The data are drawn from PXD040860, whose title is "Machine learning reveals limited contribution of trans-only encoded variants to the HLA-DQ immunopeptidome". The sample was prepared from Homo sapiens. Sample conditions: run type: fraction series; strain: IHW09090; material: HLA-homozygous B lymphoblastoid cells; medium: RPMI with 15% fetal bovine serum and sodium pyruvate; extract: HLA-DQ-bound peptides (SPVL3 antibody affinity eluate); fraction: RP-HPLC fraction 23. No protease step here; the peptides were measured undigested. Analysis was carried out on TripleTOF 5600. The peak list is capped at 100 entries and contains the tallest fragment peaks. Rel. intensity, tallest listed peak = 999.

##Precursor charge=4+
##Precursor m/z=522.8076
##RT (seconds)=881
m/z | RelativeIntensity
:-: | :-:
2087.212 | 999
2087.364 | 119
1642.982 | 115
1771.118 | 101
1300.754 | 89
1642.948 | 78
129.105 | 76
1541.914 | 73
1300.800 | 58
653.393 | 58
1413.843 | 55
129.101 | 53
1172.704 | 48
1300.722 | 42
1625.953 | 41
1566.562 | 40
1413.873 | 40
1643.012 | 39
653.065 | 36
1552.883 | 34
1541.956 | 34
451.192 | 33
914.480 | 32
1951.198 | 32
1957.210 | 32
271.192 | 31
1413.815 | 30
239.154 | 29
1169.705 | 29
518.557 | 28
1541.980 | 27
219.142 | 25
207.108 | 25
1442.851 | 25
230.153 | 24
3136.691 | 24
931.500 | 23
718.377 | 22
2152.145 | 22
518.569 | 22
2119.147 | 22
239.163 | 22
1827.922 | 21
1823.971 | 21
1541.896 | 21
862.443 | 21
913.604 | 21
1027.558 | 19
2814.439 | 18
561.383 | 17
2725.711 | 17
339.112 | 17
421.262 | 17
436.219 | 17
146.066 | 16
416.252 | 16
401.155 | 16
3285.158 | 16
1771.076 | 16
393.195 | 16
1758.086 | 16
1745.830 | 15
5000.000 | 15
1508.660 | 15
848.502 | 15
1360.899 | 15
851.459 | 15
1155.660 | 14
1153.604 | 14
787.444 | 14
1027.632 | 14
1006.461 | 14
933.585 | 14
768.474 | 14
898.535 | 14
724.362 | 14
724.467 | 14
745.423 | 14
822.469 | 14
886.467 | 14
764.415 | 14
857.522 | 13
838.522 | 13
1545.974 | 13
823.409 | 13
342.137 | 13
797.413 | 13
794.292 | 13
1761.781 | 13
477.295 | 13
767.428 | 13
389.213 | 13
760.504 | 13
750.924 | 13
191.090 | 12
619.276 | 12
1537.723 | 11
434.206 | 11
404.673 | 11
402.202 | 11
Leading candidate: MSVKTKIQKLGRAMREIV
Confidence: probable
Precursor mass error: -2.8 ppm; Share of listed intensity explained: 17%; Backbone bonds with an ion: 8 of 17; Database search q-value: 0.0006; Source protein: ATP synthase peripheral stalk subunit OSCP, mitochondrial (ATP5PO, P48047); Position in protein: 196-213; Species: Homo sapiens
Annotated peaks:
m/z 931.500: y8
m/z 1172.704: y10
m/z 1300.754: y11
m/z 1413.843: y12
m/z 1541.914: y13
m/z 1642.982: y14
m/z 1771.076: y15
m/z 1957.210: y17
m/z 653.065: y17+++
m/z 914.480: y8-NH3
m/z 1027.558: y9-NH3
m/z 1155.660: y10-NH3
m/z 1625.953: y14-NH3
m/z 898.535: b8-H2O
m/z 518.557: precursor-NH3++++